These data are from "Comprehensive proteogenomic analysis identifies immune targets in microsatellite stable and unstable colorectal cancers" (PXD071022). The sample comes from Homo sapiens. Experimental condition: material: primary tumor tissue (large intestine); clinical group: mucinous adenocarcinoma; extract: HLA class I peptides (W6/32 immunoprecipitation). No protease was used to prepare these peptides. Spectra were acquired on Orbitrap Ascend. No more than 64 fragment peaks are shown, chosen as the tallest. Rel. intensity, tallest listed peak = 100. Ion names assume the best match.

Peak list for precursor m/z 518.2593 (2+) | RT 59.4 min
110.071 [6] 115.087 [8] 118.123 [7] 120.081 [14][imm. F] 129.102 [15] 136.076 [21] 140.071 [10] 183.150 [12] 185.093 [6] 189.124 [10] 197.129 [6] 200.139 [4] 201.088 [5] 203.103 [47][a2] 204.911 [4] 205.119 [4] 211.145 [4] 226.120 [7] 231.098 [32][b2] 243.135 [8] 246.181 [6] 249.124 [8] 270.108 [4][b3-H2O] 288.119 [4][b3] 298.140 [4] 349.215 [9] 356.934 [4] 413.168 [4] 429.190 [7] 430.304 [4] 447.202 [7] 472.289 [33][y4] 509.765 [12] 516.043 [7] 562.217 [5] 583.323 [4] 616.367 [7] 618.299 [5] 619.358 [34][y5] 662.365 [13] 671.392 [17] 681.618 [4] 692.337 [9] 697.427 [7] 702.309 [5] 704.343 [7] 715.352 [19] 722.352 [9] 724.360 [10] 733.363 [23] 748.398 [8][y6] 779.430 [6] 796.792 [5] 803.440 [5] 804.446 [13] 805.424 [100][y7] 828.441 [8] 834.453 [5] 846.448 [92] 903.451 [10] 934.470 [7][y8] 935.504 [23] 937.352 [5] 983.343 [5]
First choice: TEGEFPSRI
Assignment confidence: confident
Molecular formula: C45H70N12O16
Monoisotopic mass: 1034.5033 Da
Bond coverage: 5 of 8
Species: Homo sapiens
Neutral mass: 1034.504 Da
Order taken from the database: P6-I9